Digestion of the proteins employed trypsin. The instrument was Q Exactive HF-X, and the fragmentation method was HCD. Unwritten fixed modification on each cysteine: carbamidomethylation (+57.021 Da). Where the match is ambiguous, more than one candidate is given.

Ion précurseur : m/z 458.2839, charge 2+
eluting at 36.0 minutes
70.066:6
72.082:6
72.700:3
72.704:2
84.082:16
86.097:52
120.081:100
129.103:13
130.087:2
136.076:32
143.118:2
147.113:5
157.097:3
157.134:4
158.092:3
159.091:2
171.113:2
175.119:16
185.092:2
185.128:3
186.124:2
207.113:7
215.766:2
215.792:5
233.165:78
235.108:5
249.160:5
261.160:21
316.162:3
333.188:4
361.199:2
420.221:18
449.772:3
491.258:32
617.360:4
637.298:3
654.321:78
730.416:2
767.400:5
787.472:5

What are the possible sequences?
KGILELSR
Probability correct: 95%

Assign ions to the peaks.
- y_1 +R, 175.119
- y_5, 617.360
- y_7 +GI, 787.472
- b_2 +KG, 186.124
- y_1-NH3, 158.092
- p-NH3 2+, 449.772
- Imm-K-NH3, 84.082
- Imm-L/I, 86.097
Another precursor seems to contribute: FLYASSAR [z=2] - b_2 261.160, y_3 333.188, y_4 420.221, y_5 491.258, y_6 654.321, y_7 767.400